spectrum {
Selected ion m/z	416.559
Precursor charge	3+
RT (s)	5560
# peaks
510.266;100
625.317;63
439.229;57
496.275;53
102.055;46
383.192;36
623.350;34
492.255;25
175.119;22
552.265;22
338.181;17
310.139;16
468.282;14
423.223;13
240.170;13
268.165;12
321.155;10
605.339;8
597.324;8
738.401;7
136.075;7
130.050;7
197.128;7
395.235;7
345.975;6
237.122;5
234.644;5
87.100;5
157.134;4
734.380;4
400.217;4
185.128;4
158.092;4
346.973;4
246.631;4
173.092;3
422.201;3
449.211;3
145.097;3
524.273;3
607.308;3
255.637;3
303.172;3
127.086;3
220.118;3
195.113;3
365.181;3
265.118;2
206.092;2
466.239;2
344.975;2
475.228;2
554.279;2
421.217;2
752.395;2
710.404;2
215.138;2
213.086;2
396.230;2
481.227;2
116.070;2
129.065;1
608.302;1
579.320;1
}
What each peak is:
m/z 102.055: Imm-E
m/z 157.134: int. LA-CO
m/z 158.092: y1-NH3
m/z 175.119: y1
m/z 185.128: int. LA
m/z 197.128: int. VP
m/z 215.138: int. LT
m/z 246.631: y4-H2O++
m/z 255.637: y4++
m/z 303.172: y5-H2O++
m/z 468.282: a5
m/z 492.255: y4-H2O
m/z 496.275: b5
m/z 510.266: y4
m/z 597.324: a6
m/z 605.339: y5-H2O
m/z 607.308: b6-H2O
m/z 623.350: y5
m/z 625.317: b6
m/z 710.404: a7
m/z 734.380: y6-H2O
m/z 738.401: b7
m/z 752.395: y6
Possible identities:
1) DVPLAELTFSR: 70%

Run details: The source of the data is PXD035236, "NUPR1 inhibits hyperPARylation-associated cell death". The biological material was derived from Homo sapiens. Conditions of this sample: strain: MiaPaCa-2; material: cell lysate immunoprecipitate; genotype: Flag-NUPR1 overexpression; treatment: control (complete DMEM); time: 24 h; extract: anti-Flag immunoprecipitation. Protein digestion was performed with trypsin. Acquisition: HCD on Q Exactive Plus.